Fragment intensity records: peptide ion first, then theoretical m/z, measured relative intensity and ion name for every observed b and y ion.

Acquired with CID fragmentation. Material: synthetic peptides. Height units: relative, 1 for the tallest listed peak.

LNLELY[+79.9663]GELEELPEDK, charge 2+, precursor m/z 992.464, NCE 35
488.235 <1.00> y4
1496.692 <0.88> b12
1158.552 <0.52> y10
1401.582 <0.42> y11
1383.608 <0.37> b11
859.404 <0.33> y7
1514.666 <0.31> y12
878.900 <0.29> y14^2
601.319 <0.27> y5
972.488 <0.24> y8
1125.523 <0.21> b9
730.362 <0.20> y6
1254.565 <0.16> b10
470.261 <0.12> b4
826.375 <0.12> b6
1012.439 <0.11> b8
583.345 <0.10> b5
1101.531 <0.08> y9
883.396 <0.07> b7
822.358 <0.06> y13^2
757.837 <0.04> y12^2
935.922 <0.04> y15^2
1643.709 <0.04> y13
1837.814 <0.04> b15
1722.787 <0.03> b14
341.218 <0.02> b3
391.182 <0.02> y3
701.295 <0.02> y11^2
1593.745 <0.01> b13
1756.793 <0.01> y14

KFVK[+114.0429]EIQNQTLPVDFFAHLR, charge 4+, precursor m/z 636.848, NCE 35
551.306 <1.00> b8^2
779.412 <0.44> y13^2
607.838 <0.28> y10^2
658.362 <0.28> y11^2
722.401 <0.27> b11^2
806.097 <0.24> y19^3
615.336 <0.15> b9^2
843.442 <0.12> y14^2
1101.584 <0.12> y9
395.722 <0.11> y6^2
496.299 <0.11> y4
724.052 <0.10> y17^3
375.239 <0.09> b3
600.325 <0.09> y15^3
859.504 <0.09> b6
494.285 <0.08> b7^2
617.377 <0.08> b4
746.420 <0.08> b5
757.074 <0.08> y18^3
877.975 <0.08> b14^2
770.928 <0.06> b12^2
425.262 <0.05> y3
514.288 <0.05> b12^3
562.630 <0.05> y14^3
643.367 <0.05> y5
790.436 <0.05> y6
905.463 <0.05> y7
987.562 <0.05> b7
430.255 <0.04> b6^2
439.243 <0.04> y11^3
453.235 <0.04> y7^2
519.944 <0.04> y13^3
585.653 <0.04> b14^3
665.859 <0.04> b10^2
951.510 <0.04> b15^2
899.984 <0.03> y15^2
276.171 <0.02> b2
288.203 <0.02> y2
322.187 <0.02> y5^2
367.873 <0.02> b8^3
502.769 <0.02> y8^2
820.462 <0.02> b13^2
964.505 <0.02> y16^2
373.713 <0.01> b5^2
481.937 <0.01> b11^3
683.698 <0.01> b16^3
707.377 <0.01> b17^3
1004.531 <0.01> y8
1085.574 <0.01> y17^2

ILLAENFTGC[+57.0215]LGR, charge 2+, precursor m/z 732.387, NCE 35
619.303 <1.00> y11^2
663.324 <0.91> y6
562.277 <0.78> y5
924.436 <0.76> y8
1053.478 <0.69> y9
1124.515 <0.68> y10
810.393 <0.46> y7
1237.599 <0.36> y11
505.255 <0.22> y4
1232.634 <0.21> b11
801.451 <0.19> b7
902.498 <0.19> b8
345.224 <0.15> y3
540.339 <0.15> b5
675.845 <0.15> y12^2
340.259 <0.13> b3
654.382 <0.13> b6
1119.550 <0.12> b10
227.175 <0.11> b2
411.297 <0.11> b4
232.140 <0.09> y2
959.520 <0.09> b9
1289.656 <0.06> b12
527.243 <0.04> y9^2
405.700 <0.01> y7^2

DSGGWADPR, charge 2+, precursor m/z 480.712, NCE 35
272.172 <1.00> y2
689.253 <0.68> b7
458.236 <0.61> y4
503.188 <0.38> b5
387.199 <0.20> y3
574.226 <0.18> b6
758.358 <0.16> y7
644.315 <0.15> y5
317.109 <0.10> b4
701.337 <0.07> y6
175.119 <0.06> y1
203.066 <0.06> b2
379.683 <0.05> y7^2
351.172 <0.02> y6^2
423.199 <0.02> y8^2
260.088 <0.01> b3
322.661 <0.01> y5^2